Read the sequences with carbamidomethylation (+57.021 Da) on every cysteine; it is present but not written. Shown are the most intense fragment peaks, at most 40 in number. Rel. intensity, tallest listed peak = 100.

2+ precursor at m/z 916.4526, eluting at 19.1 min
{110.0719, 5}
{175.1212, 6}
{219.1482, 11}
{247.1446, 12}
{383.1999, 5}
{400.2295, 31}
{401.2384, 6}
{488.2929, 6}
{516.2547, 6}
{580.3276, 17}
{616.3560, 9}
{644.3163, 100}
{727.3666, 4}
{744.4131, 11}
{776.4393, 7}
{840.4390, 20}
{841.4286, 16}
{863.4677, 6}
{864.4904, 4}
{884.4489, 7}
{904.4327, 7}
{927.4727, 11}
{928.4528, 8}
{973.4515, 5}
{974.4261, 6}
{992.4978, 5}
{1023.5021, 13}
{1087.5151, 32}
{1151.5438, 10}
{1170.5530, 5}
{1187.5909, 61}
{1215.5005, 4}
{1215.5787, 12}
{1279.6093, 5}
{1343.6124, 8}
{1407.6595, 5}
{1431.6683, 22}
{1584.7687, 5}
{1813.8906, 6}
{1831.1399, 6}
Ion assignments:
y1 +R: 175.1212
y3 +PQ: 400.2295
y5 +PM(ox): 644.3163
y7 +PV: 840.4390
y8 +S: 927.4727
y9 +C: 1087.5151
y10 +Q: 1215.5787
y11 +Q: 1343.6124
y13 +LQ: 1584.7687
b2 +VF: 247.1446
b4 +LQ: 488.2929
b5 +Q: 616.3560
b6 +Q: 744.4131
b7 +C: 904.4327
b10 +SPV: 1187.5909
b12 +PM(ox): 1431.6683
y3-NH3: 383.1999
y7-CH4SO: 776.4393
y9-CH4SO: 1023.5021
b6-NH3: 727.3666
b8-H2O: 973.4515
b8-NH3: 974.4261
b10-NH3: 1170.5530
a2: 219.1482
Putative IDs:
  VFLQQQCSPVPM(ox)PQR as its M+1 isotope, probability 90%
Formula: C79H127N23O23S2 | Matched intensity: 77% | Cleavages seen: 9 of 14 | Precursor neutral mass: 1830.891 Da (M+1 peak) | Residues whose order the peaks leave open: V1-F2, L3-Q4, P9-V10, P11-M12, P13-Q14

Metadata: Recorded for this sample: organism: Hordeum vulgare; strain: Golden Promise; material: embryo; extract: phosphopeptide enrichment (HAMMOC, titania). Enzyme used for proteolysis: trypsin. MS instrument: TripleTOF 5600.